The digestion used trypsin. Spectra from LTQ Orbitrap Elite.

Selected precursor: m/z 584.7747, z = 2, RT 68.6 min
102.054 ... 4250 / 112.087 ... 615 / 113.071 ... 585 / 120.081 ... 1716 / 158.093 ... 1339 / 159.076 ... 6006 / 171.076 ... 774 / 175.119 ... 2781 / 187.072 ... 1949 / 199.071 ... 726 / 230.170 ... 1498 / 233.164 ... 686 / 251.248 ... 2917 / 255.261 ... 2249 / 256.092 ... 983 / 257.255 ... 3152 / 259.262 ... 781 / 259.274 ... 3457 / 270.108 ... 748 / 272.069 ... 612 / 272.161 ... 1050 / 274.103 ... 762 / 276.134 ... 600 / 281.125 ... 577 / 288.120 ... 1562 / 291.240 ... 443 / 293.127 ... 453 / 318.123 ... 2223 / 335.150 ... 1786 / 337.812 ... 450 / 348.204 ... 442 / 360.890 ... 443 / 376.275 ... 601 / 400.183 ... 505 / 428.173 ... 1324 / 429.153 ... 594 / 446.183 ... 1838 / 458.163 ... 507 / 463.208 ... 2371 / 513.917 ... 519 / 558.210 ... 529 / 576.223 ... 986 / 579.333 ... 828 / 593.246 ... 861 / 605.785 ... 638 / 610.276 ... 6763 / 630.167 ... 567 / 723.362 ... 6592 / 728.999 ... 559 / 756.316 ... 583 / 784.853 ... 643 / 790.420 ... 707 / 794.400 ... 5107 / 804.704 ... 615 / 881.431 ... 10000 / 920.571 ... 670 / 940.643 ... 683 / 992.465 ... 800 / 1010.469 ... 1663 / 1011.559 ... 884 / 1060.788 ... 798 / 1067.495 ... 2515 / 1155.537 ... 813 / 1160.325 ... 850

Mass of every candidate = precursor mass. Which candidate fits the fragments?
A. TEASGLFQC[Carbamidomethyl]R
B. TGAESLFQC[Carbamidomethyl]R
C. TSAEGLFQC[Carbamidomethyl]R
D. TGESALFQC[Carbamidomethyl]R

Candidate D: TGESALFQC[Carbamidomethyl]R.

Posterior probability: 99%
Fragment ions: immonium E 102.054; immonium R-NH3 112.087; immonium F 120.081; y1-NH3 158.093; b2 159.076; y1 175.119; int. GE 187.072; int. GES-H2O 256.092; b3-H2O 270.108; int. SAL 272.161; int. GES 274.103; int. FQ 276.134; b3 288.120; y2-NH3 318.123; y2 335.150; b5-H2O 428.173; y3 463.208; y4-NH3 593.246; y4 610.276; y5 723.362; y6 794.400; y7 881.431; y8-H2O 992.465; y8 1010.469; y9 1067.495